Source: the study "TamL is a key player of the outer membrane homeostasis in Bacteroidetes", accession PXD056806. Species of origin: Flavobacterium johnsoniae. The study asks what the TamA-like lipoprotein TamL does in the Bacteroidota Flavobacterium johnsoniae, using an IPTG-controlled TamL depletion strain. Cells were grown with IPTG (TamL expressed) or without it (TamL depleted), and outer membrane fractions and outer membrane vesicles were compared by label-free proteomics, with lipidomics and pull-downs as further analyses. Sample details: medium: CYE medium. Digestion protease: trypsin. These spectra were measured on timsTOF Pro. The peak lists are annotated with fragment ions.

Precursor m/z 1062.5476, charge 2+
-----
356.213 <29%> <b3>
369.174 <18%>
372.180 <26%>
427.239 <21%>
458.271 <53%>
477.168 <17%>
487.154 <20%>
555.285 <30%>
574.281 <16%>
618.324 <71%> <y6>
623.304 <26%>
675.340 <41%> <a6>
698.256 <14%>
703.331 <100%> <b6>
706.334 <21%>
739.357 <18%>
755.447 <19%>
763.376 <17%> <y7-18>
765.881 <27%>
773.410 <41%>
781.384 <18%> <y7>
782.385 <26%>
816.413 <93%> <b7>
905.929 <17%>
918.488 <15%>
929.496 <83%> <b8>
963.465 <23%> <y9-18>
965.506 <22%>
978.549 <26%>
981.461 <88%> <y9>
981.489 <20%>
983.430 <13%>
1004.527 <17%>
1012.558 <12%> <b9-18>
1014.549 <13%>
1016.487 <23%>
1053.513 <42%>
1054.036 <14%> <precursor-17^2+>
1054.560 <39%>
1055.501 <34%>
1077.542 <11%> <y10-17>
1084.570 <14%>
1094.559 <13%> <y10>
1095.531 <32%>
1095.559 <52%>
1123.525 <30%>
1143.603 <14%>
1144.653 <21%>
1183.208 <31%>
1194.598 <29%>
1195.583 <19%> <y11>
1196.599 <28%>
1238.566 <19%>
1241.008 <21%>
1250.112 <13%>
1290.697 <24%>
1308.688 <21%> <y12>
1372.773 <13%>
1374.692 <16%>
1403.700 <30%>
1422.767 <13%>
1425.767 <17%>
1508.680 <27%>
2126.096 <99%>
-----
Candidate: LLEESMILTLAEYGLESGR
Est. probability: 0.90
Alternative assignments: none in contention
Modified residues: none
Calculated monoisotopic mass: 2123.0820 Da
Error: -0.6 ppm
Matched intensity: 35%
Backbone bonds with an ion: 8 of 18
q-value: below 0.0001
Source protein: Octanoyltransferase (lipB, A5FIL6)
Measured neutral mass: 2123.081 Da